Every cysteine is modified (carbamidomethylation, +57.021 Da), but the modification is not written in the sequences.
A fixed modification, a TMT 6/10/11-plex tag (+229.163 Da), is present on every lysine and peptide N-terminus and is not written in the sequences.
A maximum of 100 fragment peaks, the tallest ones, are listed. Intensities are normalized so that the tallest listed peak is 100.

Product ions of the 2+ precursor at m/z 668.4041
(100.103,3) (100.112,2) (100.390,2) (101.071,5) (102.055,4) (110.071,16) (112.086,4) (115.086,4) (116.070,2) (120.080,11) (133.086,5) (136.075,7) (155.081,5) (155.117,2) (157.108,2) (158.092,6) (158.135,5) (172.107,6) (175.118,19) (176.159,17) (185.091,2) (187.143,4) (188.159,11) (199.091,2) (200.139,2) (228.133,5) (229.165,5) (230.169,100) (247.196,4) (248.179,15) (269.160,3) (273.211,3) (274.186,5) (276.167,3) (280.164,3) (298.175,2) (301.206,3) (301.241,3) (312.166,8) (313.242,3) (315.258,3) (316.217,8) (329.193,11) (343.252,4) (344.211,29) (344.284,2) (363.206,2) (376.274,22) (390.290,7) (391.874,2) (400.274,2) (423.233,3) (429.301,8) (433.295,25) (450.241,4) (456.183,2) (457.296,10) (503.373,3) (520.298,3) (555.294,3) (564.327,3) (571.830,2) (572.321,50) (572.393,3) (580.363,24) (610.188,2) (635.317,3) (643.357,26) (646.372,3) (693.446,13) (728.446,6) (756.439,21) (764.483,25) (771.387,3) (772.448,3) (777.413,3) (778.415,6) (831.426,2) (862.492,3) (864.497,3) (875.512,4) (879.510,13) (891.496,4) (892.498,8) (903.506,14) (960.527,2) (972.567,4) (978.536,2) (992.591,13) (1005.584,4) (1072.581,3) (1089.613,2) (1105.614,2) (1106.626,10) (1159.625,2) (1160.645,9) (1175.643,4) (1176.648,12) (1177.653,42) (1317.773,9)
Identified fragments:
376.274 y1+ +K
433.295 y2+ +G
580.363 y3+ +F
693.446 y4+ +L
764.483 y5+ +A
879.510 y6+ +D
992.591 y7+ +L
344.211 b1+ +N
457.296 b2+ +L
572.321 b3+ +D
643.357 b4+ +A
756.439 b5+ +L
903.506 b6+ +F
960.527 b7+ +G
555.294 b3-NH3+
316.217 a1+
429.301 a2+
728.446 a5+
875.512 a6+
120.080 imm F
230.169 cleaved tag
Sequence: NLDALFGK
Match confidence: high
Also possible: nothing close
Molecular formula: C56[13C]8H104N12[15N]2O16 | Intensity explained: 51% | Cleavages seen: 7 of 7 | Protein match: Tetratricopeptide repeat domain 21B (NEMVEDRAFT_v1g80474, A7RGG0) | Precursor neutral mass: 1334.794 Da

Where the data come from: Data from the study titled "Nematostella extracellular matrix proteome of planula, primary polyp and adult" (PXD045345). Species of origin: Nematostella vectensis. For digestion, trypsin was used. Data were collected on Q Exactive.